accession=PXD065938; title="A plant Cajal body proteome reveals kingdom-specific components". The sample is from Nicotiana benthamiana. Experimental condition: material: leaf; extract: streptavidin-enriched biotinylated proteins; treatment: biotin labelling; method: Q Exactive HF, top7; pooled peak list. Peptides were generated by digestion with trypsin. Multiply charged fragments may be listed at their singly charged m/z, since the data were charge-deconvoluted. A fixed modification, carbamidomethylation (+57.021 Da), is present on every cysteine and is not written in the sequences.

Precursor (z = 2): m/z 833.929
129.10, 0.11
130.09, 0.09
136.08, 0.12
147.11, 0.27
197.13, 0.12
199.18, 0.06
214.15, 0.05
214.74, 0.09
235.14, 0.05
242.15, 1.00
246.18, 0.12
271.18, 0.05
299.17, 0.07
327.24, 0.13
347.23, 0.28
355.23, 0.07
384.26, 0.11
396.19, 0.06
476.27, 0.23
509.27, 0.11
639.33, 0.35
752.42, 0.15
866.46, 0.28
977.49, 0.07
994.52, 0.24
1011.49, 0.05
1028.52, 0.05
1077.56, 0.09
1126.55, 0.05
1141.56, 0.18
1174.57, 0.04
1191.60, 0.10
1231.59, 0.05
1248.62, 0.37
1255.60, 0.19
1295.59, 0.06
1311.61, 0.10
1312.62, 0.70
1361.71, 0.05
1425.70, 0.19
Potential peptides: {"AGLLGNM(+15.99)QNLYETVK": "70%", "AGILGNM(+15.99)QNLYETVK": "25%"}
Precursor neutral mass: 1665.843 Da
Labelled peaks for the leading candidate: 129.10 = y1-H2O, 130.09 = y1-NH3, 136.08 = Y immonium, 147.11 = y1, 214.15 = a3, 242.15 = b3, 246.18 = y2, 327.24 = a4, 347.23 = y3, 355.23 = b4, 476.27 = y4, 509.27 = b6-NH3, 639.33 = y5, 752.42 = y6, 866.46 = y7, 977.49 = y8-NH3, 994.52 = y8, 1011.49 = b10-NH3, 1028.52 = b10, 1077.56 = y9-CH4SO, 1141.56 = y9, 1191.60 = y10-CH4SO, 1248.62 = y11-CH4SO, 1255.60 = y10, 1295.59 = y11-NH3, 1312.62 = y11, 1361.71 = y12-CH4SO, 1425.70 = y12